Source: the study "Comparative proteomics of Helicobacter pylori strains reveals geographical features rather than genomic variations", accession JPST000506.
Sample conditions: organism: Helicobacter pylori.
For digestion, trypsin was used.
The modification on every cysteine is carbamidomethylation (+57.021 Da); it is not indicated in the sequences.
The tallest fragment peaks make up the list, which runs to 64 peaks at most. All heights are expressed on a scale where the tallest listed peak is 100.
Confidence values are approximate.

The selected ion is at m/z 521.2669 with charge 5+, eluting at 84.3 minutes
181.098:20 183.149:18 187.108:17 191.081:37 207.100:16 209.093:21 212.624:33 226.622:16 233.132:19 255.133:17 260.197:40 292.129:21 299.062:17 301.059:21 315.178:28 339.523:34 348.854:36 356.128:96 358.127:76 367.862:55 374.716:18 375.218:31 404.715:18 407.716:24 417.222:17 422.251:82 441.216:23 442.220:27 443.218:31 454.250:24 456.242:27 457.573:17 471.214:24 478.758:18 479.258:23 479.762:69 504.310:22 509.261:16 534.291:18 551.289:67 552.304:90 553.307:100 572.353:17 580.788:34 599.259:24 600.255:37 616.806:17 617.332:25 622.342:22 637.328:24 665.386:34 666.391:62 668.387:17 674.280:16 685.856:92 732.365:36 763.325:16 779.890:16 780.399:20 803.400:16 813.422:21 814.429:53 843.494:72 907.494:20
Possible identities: {"RTGHGIWVHGMPLNGDRNELNTK": "almost certain, 99%"}
Mods: none
Calculated mass: 2601.2983 Da
Precursor error: -0.1 ppm
Intensity explained: 24%
Bonds covered: 11 of 22
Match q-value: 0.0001
Residues whose order the peaks leave open: R1-G3, N14-K23
Assignments: 685.856 [y12^2+], 551.289 [b10^2+], 367.862 [b10^3+], 348.854 [b9^3+], 580.788 [y10^2+], 315.178 [b3], 454.250 [b8^2+], 637.328 [y11^2+], 622.342 [b6], 907.494 [b8], 404.715 [b7^2+], 457.573 [y12^3+], 616.806 [b11^2+], 255.133 [b5^2+], 779.890 [y14^2+], 509.261 [b5], 226.622 [b4^2+]